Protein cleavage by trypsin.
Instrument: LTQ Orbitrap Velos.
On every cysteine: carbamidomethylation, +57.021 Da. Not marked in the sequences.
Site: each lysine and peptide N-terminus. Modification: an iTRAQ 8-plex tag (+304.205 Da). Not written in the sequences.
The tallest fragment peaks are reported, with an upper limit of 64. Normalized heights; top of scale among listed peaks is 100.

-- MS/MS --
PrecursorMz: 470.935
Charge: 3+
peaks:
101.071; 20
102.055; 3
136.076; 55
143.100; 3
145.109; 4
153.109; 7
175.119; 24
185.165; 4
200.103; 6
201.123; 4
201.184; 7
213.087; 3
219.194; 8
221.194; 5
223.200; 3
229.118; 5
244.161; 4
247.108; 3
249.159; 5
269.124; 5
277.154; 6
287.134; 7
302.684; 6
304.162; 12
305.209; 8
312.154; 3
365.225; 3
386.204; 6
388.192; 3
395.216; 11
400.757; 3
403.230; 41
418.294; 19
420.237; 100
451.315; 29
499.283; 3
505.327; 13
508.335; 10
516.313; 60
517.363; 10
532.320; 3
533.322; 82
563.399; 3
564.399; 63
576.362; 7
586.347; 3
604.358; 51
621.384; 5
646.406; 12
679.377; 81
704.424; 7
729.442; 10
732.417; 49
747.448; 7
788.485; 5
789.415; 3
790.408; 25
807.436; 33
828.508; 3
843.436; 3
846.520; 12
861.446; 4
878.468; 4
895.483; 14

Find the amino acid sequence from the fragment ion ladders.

Precursor: m/z 470.935; charge: 3+; neutral mass: 1409.783 Da.

y series read C-terminus first; origin at water plus a proton (19.018):
y1 175.119: +156.101 = R
y2 304.162: +129.043 = E
y3 403.230: +99.068 = V
y4 516.313: +113.083 = L/I
y5 679.377: +163.064 = Y
y6 807.436: +128.059 = Q
y7 878.468: +71.032 = A
Taking the last y ion from MH+ leaves 532.32 = possibly D + L/I, or E + V, after taking off the terminal +304.21 (order not shown)

For the b series, read from the N-terminus and start from a proton (1.007):
b1 420.237: +419.230 = D with the terminal +304.21
b2 533.322: +113.085 = L/I
b3 604.358: +71.036 = A
b4 732.417: +128.059 = Q
b5 895.483: +163.066 = Y

DLAQYLVER, calculated mass 1409.782 Da, is the peptide that was matched. Caveat: nothing in these steps tells L from I.

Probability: 99%
Labelled peaks: [(101.07, "Imm-Q"), (102.06, "Imm-E"), (136.08, "Imm-Y"), (175.12, "y1+"), (200.10, "internal AQ"), (201.12, "internal VE-CO"), (229.12, "internal VE"), (249.16, "internal YL-CO"), (277.15, "internal YL"), (287.13, "y2-NH3+"), (304.16, "y2+"), (386.20, "y3-NH3+"), (395.22, "y6-H2O++"), (403.23, "y3+"), (420.24, "b1+"), (499.28, "y4-NH3+"), (505.33, "a2+"), (516.31, "y4+"), (533.32, "b2+"), (576.36, "a3+"), (586.35, "b3-H2O+"), (604.36, "b3+"), (679.38, "y5+"), (704.42, "a4+"), (732.42, "b4+"), (789.42, "y6-H2O+"), (790.41, "y6-NH3+"), (807.44, "y6+"), (861.45, "y7-NH3+"), (878.47, "y7+"), (895.48, "b5+")]